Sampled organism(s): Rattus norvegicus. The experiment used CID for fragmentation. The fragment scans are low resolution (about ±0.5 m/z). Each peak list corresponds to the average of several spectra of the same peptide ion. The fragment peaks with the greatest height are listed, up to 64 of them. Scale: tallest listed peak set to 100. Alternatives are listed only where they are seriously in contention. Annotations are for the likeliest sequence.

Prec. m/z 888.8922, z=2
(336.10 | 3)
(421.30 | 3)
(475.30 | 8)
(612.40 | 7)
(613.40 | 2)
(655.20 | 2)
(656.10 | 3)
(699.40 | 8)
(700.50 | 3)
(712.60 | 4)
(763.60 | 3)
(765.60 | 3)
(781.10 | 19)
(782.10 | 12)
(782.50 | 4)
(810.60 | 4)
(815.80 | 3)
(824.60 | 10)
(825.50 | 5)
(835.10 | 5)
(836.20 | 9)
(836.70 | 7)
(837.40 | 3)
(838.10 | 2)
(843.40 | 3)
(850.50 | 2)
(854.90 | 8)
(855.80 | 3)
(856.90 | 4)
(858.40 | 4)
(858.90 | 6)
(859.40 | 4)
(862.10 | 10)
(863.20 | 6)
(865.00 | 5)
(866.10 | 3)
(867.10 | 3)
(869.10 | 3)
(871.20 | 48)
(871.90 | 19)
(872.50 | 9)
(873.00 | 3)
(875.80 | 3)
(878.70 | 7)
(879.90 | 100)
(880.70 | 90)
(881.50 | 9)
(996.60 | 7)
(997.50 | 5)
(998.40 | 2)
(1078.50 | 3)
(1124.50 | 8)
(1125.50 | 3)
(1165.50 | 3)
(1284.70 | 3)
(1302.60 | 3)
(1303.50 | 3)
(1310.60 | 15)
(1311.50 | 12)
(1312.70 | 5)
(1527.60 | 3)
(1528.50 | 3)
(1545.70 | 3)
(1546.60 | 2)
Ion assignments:
mz,ion
336.10,b_3-H2O
475.30,y_4
612.40,y_5
613.40,y_5+i
699.40,y_6
700.50,y_6+i
781.10,y_12(2+)
824.60,y_13(2+)
879.90,parent-H2O(2+)
996.60,y_8
997.50,y_8+i
1078.50,b_8
1124.50,y_9
1125.50,y_9+i
1165.50,b_9
1284.70,b_10-H2O
1302.60,b_10
1310.60,y_10
1311.50,y_10+i
1527.60,b_12-H2O
1545.70,b_12
1546.60,b_12+i
Best hit: ESHIWQC(cam)HSHGWGR
Match probability: 99%
Other contenders: none close
Formula: C77H105N27O21S
Intensity explained: 40%
Stretches of unproven order: H3-I4, C7-H8, G11-W12, G13-R14